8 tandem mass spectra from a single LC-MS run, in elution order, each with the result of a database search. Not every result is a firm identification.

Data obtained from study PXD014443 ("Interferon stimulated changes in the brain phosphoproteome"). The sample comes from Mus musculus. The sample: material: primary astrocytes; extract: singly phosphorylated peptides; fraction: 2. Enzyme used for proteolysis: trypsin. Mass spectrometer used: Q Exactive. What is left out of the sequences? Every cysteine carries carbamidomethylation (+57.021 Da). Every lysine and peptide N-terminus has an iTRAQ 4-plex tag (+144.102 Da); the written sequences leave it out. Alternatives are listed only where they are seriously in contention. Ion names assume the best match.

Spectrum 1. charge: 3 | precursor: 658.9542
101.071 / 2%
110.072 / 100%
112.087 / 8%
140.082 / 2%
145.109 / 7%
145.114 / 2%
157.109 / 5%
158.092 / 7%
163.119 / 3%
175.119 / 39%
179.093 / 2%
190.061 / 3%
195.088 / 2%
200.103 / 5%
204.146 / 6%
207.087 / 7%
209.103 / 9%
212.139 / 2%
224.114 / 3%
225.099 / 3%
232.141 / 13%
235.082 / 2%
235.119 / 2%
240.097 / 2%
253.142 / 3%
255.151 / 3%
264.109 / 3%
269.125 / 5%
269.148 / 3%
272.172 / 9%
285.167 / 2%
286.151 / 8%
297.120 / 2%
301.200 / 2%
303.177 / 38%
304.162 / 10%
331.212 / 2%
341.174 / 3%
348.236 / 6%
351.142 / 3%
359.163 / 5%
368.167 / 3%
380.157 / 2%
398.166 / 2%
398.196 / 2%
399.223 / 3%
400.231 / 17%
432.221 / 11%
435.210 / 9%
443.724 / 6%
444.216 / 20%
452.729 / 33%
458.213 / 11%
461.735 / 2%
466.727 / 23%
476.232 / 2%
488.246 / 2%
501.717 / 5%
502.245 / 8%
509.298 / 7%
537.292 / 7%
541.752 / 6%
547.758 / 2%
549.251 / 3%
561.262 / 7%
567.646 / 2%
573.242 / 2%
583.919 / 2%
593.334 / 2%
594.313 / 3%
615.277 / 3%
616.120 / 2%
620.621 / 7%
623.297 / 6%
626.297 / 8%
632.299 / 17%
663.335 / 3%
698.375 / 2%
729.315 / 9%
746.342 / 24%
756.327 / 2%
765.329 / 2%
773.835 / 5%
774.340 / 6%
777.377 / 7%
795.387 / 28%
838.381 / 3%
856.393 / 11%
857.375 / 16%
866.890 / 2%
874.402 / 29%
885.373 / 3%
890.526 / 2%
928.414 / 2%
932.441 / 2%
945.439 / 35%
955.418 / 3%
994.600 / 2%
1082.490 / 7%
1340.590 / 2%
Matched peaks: 175.119 (y1), 303.177 (y2), 432.221 (y3), 561.262 (y4), 632.299 (y5), 746.342 (y6), 874.402 (y7), 945.439 (y8), 1082.490 (y9), 541.752 (y9++), 1340.590 (y12), 232.141 (b1), 331.212 (b2), 157.109 (y1-H2O), 158.092 (y1-NH3), 285.167 (y2-H2O), 286.151 (y2-NH3), 615.277 (y5-NH3), 729.315 (y6-NH3), 856.393 (y7-H2O), 857.375 (y7-NH3), 928.414 (y8-NH3), 773.835 (y14-H3PO4++), 400.231 (b3-H3PO4), 537.292 (b4-H3PO4), 269.148 (b4-H3PO4++), 594.313 (b5-H3PO4), 341.174 (b6-H3PO4++), 795.387 (b7-H3PO4), 398.196 (b7-H3PO4++), 932.441 (b8-H3PO4), 466.727 (b8-H3PO4++), 502.245 (b9-H3PO4++), 623.297 (b11-H3PO4++), 204.146 (a1), 626.297 (parent-H3PO4+++), 195.088 (int HG), 200.103 (int AQ), 209.103 (int HA), 101.071 (immonium Q), 110.072 (immonium H), 112.087 (immonium R-NH3), 145.109 (whole tag), 774.340 (y14-H3PO4++ iso1)
Shortlist:
1) SVS[Phospho]HGSNHAQNAEEQR - 99%
Theoretical neutral mass: 1973.8463 Da; Error: -2.8 ppm

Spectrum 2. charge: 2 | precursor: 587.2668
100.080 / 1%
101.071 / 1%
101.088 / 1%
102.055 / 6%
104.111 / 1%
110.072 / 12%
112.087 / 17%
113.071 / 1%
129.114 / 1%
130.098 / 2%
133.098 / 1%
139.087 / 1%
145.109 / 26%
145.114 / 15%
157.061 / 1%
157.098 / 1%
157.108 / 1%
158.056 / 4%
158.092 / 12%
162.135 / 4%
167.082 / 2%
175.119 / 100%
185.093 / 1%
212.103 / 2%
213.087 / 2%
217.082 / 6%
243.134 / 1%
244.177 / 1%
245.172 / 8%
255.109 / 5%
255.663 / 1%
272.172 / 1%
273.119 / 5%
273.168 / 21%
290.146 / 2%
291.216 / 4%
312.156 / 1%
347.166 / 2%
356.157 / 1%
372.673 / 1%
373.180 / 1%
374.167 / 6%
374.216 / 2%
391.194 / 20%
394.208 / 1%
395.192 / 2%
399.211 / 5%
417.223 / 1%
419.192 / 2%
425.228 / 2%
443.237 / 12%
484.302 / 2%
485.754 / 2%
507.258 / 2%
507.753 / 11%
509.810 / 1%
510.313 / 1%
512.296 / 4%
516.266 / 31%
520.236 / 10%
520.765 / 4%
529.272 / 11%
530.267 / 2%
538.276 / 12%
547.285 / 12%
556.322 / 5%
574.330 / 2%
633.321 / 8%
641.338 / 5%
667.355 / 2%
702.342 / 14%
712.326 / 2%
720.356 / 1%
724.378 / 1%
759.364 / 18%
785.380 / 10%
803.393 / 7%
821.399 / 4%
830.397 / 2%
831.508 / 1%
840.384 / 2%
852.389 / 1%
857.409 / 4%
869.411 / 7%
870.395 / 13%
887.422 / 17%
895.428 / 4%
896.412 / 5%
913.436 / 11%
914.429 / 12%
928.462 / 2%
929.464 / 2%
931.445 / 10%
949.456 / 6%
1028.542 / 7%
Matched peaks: 175.119 (y1), 290.146 (y2), 391.194 (y3), 520.236 (y4), 633.321 (y5), 273.168 (b1), 374.216 (b2), 157.108 (y1-H2O), 158.092 (y1-NH3), 273.119 (y2-NH3), 373.180 (y3-H2O), 374.167 (y3-NH3), 702.342 (y6-H3PO4), 803.393 (y7-H3PO4), 443.237 (b3-H3PO4), 556.322 (b4-H3PO4), 245.172 (a1), 538.276 (parent-H3PO4++), 101.071 (immonium Q), 102.055 (immonium E), 112.087 (immonium R-NH3), 129.114 (immonium R), 145.109 (whole tag)
Shortlist:
1) QTS[Phospho]IETDR - 98%
Theoretical neutral mass: 1172.5196 Da; Error: -0.5 ppm

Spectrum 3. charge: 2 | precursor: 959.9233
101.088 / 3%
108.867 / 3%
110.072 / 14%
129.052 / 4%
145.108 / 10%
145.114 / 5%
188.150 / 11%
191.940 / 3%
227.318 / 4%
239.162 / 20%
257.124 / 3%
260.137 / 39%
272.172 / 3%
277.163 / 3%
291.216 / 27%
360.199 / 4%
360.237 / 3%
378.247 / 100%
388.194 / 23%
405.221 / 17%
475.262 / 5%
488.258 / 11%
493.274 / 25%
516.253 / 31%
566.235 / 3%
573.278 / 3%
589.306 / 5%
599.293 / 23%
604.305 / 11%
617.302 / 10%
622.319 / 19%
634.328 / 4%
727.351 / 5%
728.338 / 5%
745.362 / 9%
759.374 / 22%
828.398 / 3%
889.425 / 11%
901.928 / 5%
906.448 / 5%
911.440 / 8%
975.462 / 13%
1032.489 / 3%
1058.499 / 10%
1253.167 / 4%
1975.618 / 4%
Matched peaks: 291.216 (y1), 378.247 (y2), 493.274 (y3), 622.319 (y4), 759.374 (y5), 906.448 (y6), 260.137 (b1), 388.194 (b2), 516.253 (b3), 617.302 (b4), 745.362 (b5), 360.237 (y2-H2O), 475.262 (y3-H2O), 604.305 (y4-H2O), 889.425 (y6-NH3), 975.462 (y7-H3PO4), 599.293 (b4-H2O), 727.351 (b5-H2O), 728.338 (b5-NH3), 828.398 (b6-H2O), 360.199 (a2), 488.258 (a3), 589.306 (a4), 257.124 (int QQ), 110.072 (immonium H), 145.108 (whole tag)
Shortlist:
1) DQQTQTS[Phospho]FHEDSK - 80%
2) DQQTQT[Phospho]SFHEDSK - 15%
The site of the modification is ambiguous.

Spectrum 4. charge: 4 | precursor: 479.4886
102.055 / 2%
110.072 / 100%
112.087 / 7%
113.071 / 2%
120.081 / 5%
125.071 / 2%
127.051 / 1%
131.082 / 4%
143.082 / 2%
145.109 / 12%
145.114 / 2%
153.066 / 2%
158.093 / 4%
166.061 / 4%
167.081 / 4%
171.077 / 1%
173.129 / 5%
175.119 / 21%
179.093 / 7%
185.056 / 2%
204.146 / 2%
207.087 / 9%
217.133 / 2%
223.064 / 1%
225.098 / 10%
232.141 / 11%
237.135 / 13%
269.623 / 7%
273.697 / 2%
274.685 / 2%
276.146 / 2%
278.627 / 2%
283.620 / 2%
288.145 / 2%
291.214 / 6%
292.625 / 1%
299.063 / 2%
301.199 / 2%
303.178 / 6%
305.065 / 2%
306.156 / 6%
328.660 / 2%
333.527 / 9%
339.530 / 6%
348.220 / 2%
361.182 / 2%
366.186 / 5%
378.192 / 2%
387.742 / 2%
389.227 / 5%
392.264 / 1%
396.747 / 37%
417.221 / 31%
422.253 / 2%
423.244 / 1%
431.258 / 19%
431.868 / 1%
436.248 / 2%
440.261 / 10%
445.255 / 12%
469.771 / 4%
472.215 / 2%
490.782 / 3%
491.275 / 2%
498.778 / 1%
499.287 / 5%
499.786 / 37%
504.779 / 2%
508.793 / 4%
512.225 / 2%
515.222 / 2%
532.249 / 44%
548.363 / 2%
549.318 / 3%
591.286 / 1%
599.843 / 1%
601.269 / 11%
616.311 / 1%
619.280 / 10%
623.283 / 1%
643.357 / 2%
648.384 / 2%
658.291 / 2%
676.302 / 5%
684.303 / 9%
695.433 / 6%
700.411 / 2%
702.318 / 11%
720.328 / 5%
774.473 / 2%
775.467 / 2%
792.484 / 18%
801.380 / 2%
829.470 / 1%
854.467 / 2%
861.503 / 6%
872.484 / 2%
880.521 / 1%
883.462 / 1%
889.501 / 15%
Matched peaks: 175.119 (y1), 548.363 (y3), 274.685 (y3++), 695.433 (y4), 348.220 (y4++), 792.484 (y5), 396.747 (y5++), 366.186 (y7+++), 232.141 (b1), 303.178 (b2), 417.221 (b3), 532.249 (b4), 619.280 (b5), 720.328 (b6), 158.093 (y1-NH3), 774.473 (y5-H2O), 387.742 (y5-H2O++), 861.503 (y6-H3PO4), 431.258 (y6-H3PO4++), 499.786 (y7-H3PO4++), 549.318 (y8-H3PO4++), 599.843 (y9-H3PO4++), 643.357 (y10-H3PO4++), 515.222 (b4-NH3), 601.269 (b5-H2O), 702.318 (b6-H2O), 801.380 (b7-H2O), 204.146 (a1), 389.227 (a3), 591.286 (a5), 237.135 (int VH), 305.065 (int HS[Phospho]), 110.072 (immonium H), 112.087 (immonium R-NH3), 120.081 (immonium F), 145.109 (whole tag)
Shortlist:
1) SANDSTVHS[Phospho]PFTKR - 99%
Theoretical neutral mass: 1913.9240 Da; Error: +0.7 ppm

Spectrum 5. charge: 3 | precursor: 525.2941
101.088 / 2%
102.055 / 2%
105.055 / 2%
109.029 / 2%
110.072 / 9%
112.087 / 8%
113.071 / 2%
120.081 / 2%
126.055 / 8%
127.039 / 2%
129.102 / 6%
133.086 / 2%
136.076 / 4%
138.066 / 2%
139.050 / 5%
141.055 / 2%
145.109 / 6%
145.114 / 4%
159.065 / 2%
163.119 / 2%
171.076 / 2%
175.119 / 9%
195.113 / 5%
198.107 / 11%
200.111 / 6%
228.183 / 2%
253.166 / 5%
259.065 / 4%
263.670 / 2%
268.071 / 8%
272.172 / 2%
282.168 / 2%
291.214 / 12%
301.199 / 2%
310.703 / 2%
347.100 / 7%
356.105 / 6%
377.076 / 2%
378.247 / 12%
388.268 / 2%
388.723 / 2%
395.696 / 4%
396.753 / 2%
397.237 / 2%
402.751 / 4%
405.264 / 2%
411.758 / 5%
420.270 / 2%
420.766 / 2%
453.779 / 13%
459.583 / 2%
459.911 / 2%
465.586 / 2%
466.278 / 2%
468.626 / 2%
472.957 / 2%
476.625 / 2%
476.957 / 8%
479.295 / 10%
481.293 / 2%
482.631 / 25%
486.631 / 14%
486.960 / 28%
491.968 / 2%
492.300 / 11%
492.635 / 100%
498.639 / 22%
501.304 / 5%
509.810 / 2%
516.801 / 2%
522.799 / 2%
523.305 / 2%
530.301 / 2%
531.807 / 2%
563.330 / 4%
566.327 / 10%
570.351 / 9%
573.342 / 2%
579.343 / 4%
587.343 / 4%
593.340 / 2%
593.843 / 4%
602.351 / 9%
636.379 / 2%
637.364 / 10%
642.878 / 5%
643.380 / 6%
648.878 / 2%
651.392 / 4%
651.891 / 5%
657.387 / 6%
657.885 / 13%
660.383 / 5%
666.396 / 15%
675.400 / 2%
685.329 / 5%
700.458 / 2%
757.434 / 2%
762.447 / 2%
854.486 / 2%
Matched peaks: 291.214 (y1), 378.247 (y2), 479.295 (y3), 566.327 (y4), 637.364 (y5), 397.237 (y6++), 453.779 (y7++), 388.723 (y6-NH3++), 531.807 (y9-H3PO4++), 570.351 (b4-H3PO4), 420.270 (b6-H3PO4++), 593.340 (b10-H3PO4++), 492.635 (parent-H3PO4+++), 112.087 (immonium R-NH3), 145.109 (whole tag)
Shortlist:
1) RLSS[Phospho]LRASTSK - 60%
2) RLS[Phospho]SLRASTSK - 40%
The site of the modification is ambiguous.

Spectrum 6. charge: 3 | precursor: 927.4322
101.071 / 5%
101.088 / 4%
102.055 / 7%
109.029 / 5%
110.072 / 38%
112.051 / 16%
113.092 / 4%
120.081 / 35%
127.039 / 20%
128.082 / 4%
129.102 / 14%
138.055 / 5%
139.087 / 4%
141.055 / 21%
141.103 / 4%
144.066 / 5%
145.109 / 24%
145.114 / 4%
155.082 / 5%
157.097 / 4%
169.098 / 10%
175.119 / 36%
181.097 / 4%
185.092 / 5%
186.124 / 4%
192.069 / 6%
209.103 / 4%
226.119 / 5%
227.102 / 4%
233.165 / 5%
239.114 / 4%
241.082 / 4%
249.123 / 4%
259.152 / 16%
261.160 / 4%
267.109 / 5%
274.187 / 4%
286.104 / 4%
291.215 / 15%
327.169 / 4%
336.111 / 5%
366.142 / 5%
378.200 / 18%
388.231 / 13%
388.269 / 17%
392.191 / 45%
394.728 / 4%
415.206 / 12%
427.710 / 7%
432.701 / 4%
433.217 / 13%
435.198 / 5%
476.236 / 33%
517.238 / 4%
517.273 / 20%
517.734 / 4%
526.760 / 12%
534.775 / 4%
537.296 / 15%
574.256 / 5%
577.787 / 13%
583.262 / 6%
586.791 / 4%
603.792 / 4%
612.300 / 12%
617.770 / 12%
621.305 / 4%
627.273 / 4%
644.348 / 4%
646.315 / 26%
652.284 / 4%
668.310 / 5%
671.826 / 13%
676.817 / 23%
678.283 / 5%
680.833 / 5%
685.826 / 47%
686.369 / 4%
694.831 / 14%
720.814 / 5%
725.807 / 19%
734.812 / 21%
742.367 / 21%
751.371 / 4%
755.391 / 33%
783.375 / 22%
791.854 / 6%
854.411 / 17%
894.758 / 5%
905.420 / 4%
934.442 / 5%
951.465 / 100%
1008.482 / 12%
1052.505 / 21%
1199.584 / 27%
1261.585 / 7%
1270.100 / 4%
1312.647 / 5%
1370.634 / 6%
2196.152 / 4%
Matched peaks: 175.119 (y1), 274.187 (y2), 388.231 (y3), 517.273 (y4), 646.315 (y5), 783.375 (y6), 392.191 (y6++), 854.411 (y7), 427.710 (y7++), 951.465 (y8), 476.236 (y8++), 1052.505 (y9), 526.760 (y9++), 1199.584 (y10), 259.152 (b1), 433.217 (b3), 686.369 (b5), 583.262 (b9++), 734.812 (b12++), 934.442 (y8-NH3), 415.206 (b3-H2O), 755.391 (b6-H3PO4), 378.200 (b6-H3PO4++), 517.238 (b8-H2O++), 574.256 (b9-H2O++), 577.787 (b10-H3PO4++), 617.770 (b10-H2O++), 621.305 (b11-H3PO4++), 1370.634 (b12-H3PO4), 685.826 (b12-H3PO4++), 725.807 (b12-H2O++), 742.367 (b13-H3PO4++), 141.103 (int PA-CO), 157.097 (int SP-CO), 169.098 (int PA), 185.092 (int SP), 209.103 (int AH), 233.165 (int IF-CO), 239.114 (int HE-CO), 249.123 (int FT), 261.160 (int IF), 267.109 (int HE), 435.198 (int PAHE), 678.283 (int PAHEEN), 102.055 (immonium E), 110.072 (immonium H), 120.081 (immonium F), 145.109 (whole tag)
Shortlist:
1) NSSPRS[Phospho]PTNSSEIFTPAHEENVR - 98%
Theoretical neutral mass: 2779.2685 Da; Error: +2.3 ppm

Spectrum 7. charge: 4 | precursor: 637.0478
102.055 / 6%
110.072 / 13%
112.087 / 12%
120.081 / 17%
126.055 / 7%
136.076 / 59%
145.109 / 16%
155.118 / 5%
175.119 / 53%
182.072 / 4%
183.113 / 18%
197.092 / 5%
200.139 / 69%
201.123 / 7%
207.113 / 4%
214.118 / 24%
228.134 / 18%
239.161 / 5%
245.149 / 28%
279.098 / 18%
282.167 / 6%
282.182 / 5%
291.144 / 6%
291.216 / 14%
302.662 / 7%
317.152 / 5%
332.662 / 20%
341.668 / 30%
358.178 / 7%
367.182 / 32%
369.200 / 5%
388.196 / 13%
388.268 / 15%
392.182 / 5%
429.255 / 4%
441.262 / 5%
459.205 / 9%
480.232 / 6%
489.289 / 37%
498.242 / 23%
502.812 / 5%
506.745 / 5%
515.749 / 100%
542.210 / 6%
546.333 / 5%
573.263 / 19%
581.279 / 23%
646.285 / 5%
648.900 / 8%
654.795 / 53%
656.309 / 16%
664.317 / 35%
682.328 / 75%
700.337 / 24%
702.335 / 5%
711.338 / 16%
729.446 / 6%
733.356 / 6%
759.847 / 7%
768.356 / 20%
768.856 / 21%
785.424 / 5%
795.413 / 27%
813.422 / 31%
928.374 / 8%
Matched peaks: 175.119 (y1), 489.289 (y4), 245.149 (y4++), 302.662 (y5++), 733.356 (y6), 367.182 (y6++), 282.167 (b1), 369.200 (b2), 498.242 (b3), 700.337 (b5), 813.422 (b6), 358.178 (y6-H2O++), 459.205 (y8-H3PO4++), 515.749 (y9-H3PO4++), 573.263 (y10-H3PO4++), 654.795 (y11-H3PO4++), 711.338 (y12-H3PO4++), 768.356 (y13-H3PO4++), 480.232 (b3-H2O), 581.279 (b4-H2O), 291.144 (b4-H2O++), 682.328 (b5-H2O), 341.668 (b5-H2O++), 795.413 (b6-H2O), 785.424 (a6), 200.139 (int NI-CO), 214.118 (int VN), 228.134 (int NI), 279.098 (int YD), 392.182 (int IYD), 102.055 (immonium E), 110.072 (immonium H), 112.087 (immonium R-NH3), 136.076 (immonium Y), 145.109 (whole tag), 768.856 (y13-H3PO4++ iso1)
Shortlist:
1) HSETTLVNIYDLS[Phospho]DEDTGRR - 99%
Theoretical neutral mass: 2544.1615 Da; Error: +0.2 ppm

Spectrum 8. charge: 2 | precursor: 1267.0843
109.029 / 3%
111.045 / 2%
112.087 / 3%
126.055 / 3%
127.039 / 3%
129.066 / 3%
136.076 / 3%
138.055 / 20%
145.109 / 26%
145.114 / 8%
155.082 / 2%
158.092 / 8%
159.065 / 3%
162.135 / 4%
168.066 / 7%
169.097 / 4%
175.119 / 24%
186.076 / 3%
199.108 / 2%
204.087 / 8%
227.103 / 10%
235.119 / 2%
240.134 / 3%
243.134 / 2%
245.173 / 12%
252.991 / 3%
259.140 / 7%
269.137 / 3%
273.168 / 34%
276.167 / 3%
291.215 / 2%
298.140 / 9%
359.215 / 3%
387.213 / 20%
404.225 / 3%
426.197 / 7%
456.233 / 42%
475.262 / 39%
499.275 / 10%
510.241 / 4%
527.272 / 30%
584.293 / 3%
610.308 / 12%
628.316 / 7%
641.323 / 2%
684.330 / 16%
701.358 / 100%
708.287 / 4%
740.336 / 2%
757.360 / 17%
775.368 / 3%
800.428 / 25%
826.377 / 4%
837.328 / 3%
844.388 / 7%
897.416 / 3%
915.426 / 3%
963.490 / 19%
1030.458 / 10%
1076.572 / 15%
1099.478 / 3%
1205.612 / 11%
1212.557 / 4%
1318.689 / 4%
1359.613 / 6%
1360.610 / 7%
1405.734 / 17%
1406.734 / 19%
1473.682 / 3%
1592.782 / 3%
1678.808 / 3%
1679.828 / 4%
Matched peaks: 175.119 (y1), 276.167 (y2), 404.225 (y3), 475.262 (y4), 701.358 (y6), 800.428 (y7), 963.490 (y8), 1076.572 (y9), 1205.612 (y10), 1318.689 (y11), 1405.734 (y12), 273.168 (b1), 387.213 (b2), 158.092 (y1-NH3), 259.140 (y2-NH3), 684.330 (y6-NH3), 456.233 (b3-H3PO4), 527.272 (b4-H3PO4), 628.316 (b5-H3PO4), 708.287 (b5-H2O), 757.360 (b6-H3PO4), 837.328 (b6-H2O), 844.388 (b7-H3PO4), 915.426 (b8-H3PO4), 1030.458 (b9-H3PO4), 1359.613 (b12-H3PO4), 245.173 (a1), 359.215 (a2), 199.108 (int PE-CO), 227.103 (int PE), 243.134 (int IE), 298.140 (int PEA), 426.197 (int PEAQ), 112.087 (immonium R-NH3), 136.076 (immonium Y), 145.109 (whole tag), 1360.610 (b12-H3PO4 iso1), 1406.734 (y12 iso1)
Shortlist:
1) QNS[Phospho]ATESADSIEIYVPEAQTR - 99%
Theoretical neutral mass: 2532.1503 Da; Error: +1.5 ppm